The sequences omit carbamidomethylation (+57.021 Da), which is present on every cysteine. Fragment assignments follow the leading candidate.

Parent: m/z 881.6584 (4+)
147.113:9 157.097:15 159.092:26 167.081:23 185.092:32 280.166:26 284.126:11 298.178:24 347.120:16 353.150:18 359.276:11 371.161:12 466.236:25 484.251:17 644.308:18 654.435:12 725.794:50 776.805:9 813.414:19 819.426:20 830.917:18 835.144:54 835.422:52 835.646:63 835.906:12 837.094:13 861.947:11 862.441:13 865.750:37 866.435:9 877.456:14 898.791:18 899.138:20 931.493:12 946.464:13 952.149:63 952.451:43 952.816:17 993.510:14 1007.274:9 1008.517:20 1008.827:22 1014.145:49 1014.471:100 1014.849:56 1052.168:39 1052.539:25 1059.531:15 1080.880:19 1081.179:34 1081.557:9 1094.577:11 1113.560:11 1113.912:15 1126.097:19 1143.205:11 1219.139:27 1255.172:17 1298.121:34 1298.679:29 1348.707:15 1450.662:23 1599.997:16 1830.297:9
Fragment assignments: W immonium = 159.09 | b3 = 284.13 | b4-H2O = 353.15 | b4 = 371.16 | b5-H2O = 466.24 | y22+++ = 865.75 | y25+++ = 1014.15 | y25+++ isotope = 1014.47 | y22++ = 1298.12
Peptide: ADPSLWCVSAWNDNGKEQM[Oxidation]VDASRPELLYR, weak
Neutral mass: 3522.604 Da

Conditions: The sample was taken from Homo sapiens. Proteolysis was carried out with trypsin. MS2 fragmentation method: HCD.